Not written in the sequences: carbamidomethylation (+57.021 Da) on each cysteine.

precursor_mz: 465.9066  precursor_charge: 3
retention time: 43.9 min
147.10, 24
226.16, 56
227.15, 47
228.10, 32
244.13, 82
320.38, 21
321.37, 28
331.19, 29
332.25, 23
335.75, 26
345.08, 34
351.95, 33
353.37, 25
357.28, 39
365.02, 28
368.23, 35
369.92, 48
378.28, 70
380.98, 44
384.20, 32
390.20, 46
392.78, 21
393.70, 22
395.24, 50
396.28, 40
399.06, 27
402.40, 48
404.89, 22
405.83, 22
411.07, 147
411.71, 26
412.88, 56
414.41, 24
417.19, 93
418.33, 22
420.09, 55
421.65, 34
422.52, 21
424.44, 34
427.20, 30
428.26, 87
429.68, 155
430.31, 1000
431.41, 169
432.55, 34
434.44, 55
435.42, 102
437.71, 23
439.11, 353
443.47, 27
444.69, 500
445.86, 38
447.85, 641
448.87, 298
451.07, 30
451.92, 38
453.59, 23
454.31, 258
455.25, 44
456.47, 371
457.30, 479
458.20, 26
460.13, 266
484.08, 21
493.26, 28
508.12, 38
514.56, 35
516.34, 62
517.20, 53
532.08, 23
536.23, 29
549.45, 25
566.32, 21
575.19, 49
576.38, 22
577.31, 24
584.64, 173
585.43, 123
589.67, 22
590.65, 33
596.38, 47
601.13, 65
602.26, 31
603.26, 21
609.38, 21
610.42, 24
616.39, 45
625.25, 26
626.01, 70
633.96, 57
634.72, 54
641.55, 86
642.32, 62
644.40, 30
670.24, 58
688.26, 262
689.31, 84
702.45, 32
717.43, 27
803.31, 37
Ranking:
1) LNHKFDLM[Oxidation]YAK [0.90]
Mods: oxidation on M8
Calculated monoisotopic mass: 1394.7017 Da
Mass error: -2.6 ppm
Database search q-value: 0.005
Fragment annotation: 147.10: y(1), 584.64: y(9)++, 428.26: y(10)+++, 493.26: b(4), 641.55: y(5) or y(10)++, 460.13: precursor-H2O+++

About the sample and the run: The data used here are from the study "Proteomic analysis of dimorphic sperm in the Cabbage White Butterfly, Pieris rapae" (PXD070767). The sample material stems from Pieris rapae rapae. The study characterizes the sperm proteome of the Cabbage White butterfly, comparing fertilizing eupyrene sperm with anucleate apyrene sperm. Sperm morphs were separated by panning from wild-caught adult males, pooled three males per biological replicate (six per morph), and analyzed label-free with technical replicates. Proteolytic enzyme: trypsin. Mass spectrometer Orbitrap Fusion Lumos, fragmentation CID. Fragment tolerance: 0.5 m/z.